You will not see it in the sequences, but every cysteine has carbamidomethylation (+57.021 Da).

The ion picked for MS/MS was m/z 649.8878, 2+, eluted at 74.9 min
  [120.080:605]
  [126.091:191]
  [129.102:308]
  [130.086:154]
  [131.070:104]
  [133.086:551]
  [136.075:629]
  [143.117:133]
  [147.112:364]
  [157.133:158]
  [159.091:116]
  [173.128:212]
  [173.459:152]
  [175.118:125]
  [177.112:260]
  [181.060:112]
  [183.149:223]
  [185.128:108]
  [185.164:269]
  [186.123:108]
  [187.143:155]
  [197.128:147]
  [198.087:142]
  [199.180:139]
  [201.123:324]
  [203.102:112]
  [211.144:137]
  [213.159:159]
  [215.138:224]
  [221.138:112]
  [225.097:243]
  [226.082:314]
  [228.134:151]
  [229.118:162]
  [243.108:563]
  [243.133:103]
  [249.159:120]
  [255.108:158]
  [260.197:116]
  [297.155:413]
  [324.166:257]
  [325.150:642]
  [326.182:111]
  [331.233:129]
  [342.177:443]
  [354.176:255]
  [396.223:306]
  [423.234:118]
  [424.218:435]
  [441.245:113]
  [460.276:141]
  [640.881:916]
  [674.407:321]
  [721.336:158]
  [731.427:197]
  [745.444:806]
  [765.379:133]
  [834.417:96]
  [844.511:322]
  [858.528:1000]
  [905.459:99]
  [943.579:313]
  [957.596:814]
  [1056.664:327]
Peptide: QNVVLATIE[+14.0157]GLK
Estimated probability: 0.40
Peak labels:
  147.112 y1+
  260.197 y2+
  460.276 y4+
  674.407 y6+
  745.444 y7+
  858.528 y8+
  957.596 y9+
  1056.664 y10+
  243.108 b2+
  342.177 b3+
  441.245 b4+
  129.102 y1-H2O+
  130.086 y1-NH3+
  225.097 b2-H2O+
  226.082 b2-NH3+
  324.166 b3-H2O+
  325.150 b3-NH3+
  423.234 b4-H2O+
  424.218 b4-NH3+
  640.881 p-H2O++
  157.133 internal-LA-CO
  185.128 internal-LA
  185.164 internal-VL-CO
  187.143 internal-TI-CO
  197.128 internal-TI-H2O
  213.159 internal-VL
  215.138 internal-TI

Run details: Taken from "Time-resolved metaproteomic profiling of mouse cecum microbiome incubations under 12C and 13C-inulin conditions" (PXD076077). Proteolysis: trypsin. Instrument and fragmentation method: Orbitrap Fusion, HCD.